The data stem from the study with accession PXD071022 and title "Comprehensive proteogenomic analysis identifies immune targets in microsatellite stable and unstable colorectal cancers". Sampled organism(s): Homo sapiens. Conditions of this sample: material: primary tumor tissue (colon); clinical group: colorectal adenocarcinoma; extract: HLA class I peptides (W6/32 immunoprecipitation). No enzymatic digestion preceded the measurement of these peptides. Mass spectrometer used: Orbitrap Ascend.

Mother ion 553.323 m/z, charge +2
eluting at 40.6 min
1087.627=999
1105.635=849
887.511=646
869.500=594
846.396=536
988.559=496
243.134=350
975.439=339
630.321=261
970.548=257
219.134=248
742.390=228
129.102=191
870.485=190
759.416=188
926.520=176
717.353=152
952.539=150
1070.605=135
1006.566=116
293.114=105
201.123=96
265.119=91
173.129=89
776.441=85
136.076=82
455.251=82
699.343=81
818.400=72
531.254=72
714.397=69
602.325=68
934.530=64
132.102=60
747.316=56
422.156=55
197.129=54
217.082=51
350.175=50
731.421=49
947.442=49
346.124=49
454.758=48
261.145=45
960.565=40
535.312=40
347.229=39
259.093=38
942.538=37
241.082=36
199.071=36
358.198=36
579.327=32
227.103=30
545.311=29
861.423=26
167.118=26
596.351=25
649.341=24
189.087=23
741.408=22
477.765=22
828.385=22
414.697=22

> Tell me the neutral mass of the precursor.
By the relation M = (m/z − 1.00728) × 2, M is 1104.631 Da.

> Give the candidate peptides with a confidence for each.
QPRLTYKTV
Assignment confidence: 99%

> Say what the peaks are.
{"prec": 1105.635, "b7": 887.511, "b7-H2O": 869.500, "b8": 988.559, "b8-H2O": 970.548, "y2": 219.134, "b6-NH3": 742.390, "b7-NH3": 870.485, "b6": 759.416, "y2-H2O": 201.123, "imm Y": 136.076, "a6": 731.421, "a8": 960.565, "y3": 347.229, "b5-NH3": 579.327, "b5": 596.351, "b6-H2O": 741.408}
Another precursor seems to contribute: REASSVSEEL [z=2] - y1 132.102, y2 261.145, b5 531.254, b6 630.321, b7 717.353, b8 846.396, b9 975.439